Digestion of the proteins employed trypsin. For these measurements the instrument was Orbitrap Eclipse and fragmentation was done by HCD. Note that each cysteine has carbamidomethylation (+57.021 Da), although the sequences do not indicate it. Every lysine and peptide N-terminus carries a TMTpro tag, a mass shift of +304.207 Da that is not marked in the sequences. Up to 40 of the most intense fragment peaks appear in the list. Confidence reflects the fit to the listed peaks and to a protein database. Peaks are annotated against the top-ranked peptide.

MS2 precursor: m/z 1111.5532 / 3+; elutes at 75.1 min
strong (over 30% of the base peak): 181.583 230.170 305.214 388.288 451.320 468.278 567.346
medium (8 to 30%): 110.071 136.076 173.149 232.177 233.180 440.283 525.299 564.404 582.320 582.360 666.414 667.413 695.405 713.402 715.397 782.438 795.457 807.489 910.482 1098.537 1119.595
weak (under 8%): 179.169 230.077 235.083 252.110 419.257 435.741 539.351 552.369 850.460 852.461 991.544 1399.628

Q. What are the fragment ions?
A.
136.08  imm(Y)
230.08  int. ND
305.21  whole tag
440.28  a(1)
451.32  y(1)
468.28  b(1)
525.30  b(2)
564.40  y(2)
582.32  b(3)
667.41  a(4)
695.41  b(4)
782.44  b(5)
807.49  y(4)
991.54  y(6)-H3PO4
1098.54  b(8)
1119.60  y(7)-H3PO4
1399.63  b(11)

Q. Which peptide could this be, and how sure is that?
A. YGGISSNDGEDGNIKQS(+79.97)DNEIK [very high]